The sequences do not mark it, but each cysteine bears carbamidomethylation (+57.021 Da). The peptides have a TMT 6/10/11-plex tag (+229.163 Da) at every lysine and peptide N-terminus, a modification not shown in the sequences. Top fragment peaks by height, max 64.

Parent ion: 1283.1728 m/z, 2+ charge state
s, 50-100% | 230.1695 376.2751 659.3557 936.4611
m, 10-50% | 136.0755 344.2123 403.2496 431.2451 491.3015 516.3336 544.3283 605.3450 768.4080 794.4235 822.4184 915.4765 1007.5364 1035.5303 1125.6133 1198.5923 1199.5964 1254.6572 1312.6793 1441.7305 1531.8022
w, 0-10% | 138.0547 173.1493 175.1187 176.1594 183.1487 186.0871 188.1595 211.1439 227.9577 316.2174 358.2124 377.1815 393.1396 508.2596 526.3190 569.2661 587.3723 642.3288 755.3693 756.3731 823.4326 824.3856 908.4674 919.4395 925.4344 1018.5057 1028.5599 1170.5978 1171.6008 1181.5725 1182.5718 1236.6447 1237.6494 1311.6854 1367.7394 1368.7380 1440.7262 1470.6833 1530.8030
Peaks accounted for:
* 136.0755 = immonium Y
* 183.1487 = internal PI-CO
* 211.1439 = internal PI
* 230.1695 = intact tag
* 316.2174 = a1
* 344.2123 = b1
* 358.2124 = internal PIF
* 376.2751 = y1
* 377.1815 = internal YNV
* 393.1396 = internal DYN
* 403.2496 = a2
* 431.2451 = b2
* 491.3015 = y2
* 516.3336 = a3
* 526.3190 = b3-H2O
* 544.3283 = b3
* 605.3450 = y3
* 642.3288 = b4-NH3
* 659.3557 = b4
* 768.4080 = y4
* 794.4235 = a5
* 822.4184 = b5
* 908.4674 = a6
* 915.4765 = y5
* 919.4395 = b6-NH3
* 936.4611 = b6
* 1007.5364 = a7
* 1018.5057 = b7-NH3
* 1028.5599 = y6
* 1035.5303 = b7
* 1125.6133 = y7
* 1170.5978 = a8
* 1171.6008 = a8 isotope
* 1181.5725 = b8-NH3
* 1182.5718 = b8-NH3 isotope
* 1198.5923 = b8
* 1199.5964 = b8 isotope
* 1236.6447 = y8-H2O
* 1237.6494 = y8-H2O isotope
* 1254.6572 = y8
* 1311.6854 = b9
* 1312.6793 = b9 isotope
* 1367.7394 = y9
* 1368.7380 = y9 isotope
* 1440.7262 = b10
* 1441.7305 = b10 isotope
* 1530.8030 = y10
* 1531.8022 = y10 isotope
Proposed peptides: {"NSIDYNVYIEPIFYNDK": "very strong"}
Modified residues: only the fixed ones; Formula: C114[13C]8H179N23[15N]2O35; Calculated monoisotopic mass: 2564.3205 Da; Error: +4.1 ppm; Cleavages seen: 16 of 16; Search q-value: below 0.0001; From protein: Tripeptidyl-peptidase 2 (TppII, Q9V6K1); Protein positions: 645-661; Species: Drosophila melanogaster; Residues whose order the peaks leave open: none

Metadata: The sample was taken from Drosophila melanogaster. Experimental condition: material: embryos; time: 18-24 h after egg laying; extract: anti-HA immunoprecipitation; mixed conditions: BRWD3-HA IP and Oregon-R control IP, 3 replicates each. Proteins were subjected to digestion with trypsin. Tandem mass spectra were obtained on Orbitrap Fusion by means of HCD fragmentation.